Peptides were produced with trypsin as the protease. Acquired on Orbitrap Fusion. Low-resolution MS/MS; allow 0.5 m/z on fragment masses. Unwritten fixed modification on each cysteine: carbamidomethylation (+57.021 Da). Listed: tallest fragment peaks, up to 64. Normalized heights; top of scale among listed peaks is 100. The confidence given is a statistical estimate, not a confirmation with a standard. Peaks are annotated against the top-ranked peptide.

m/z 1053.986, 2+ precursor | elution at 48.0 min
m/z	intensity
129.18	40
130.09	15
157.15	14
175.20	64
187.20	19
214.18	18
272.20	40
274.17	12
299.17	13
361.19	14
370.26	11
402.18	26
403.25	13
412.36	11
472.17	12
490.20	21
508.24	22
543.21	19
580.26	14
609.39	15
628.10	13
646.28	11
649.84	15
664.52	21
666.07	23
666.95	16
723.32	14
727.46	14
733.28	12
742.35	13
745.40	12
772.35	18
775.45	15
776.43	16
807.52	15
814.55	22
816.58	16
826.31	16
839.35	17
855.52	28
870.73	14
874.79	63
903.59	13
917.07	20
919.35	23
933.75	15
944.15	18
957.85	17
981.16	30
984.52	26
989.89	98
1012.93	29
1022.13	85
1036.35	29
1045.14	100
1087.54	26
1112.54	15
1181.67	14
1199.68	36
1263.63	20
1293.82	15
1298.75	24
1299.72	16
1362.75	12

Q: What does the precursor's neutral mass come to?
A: Computed: 2105.957 Da. Method: (m/z − 1.00728) × 2.

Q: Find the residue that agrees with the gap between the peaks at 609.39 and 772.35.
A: Between the peaks lies a gap of 162.96, matching tyrosine (Y), for which the residue mass is 163.06.

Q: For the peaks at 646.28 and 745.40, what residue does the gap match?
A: Gap: 99.12 | Match: valine (V) | Residue mass: 99.07

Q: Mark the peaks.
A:
175.20 → y1+
361.19 → y3+
508.24 → y4+
609.39 → y5+
772.35 → y6+
919.35 → y7+
1263.63 → y10+
1362.75 → y11+
839.35 → y14++
157.15 → b2+
214.18 → b3+
646.28 → b7+
745.40 → b8+
272.20 → y2-H2O+
490.20 → y4-H2O+
727.46 → b8-H2O+
826.31 → b9-H2O+
129.18 → a2+
402.18 → a5+
1045.14 → p-H2O++

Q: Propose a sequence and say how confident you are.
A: GVGESTDVVSKEM[Oxidation]YTFADR
Est. probability: 99%

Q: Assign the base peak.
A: That's p-H2O++ at m/z 1045.14, in other words the whole peptide after loss of water.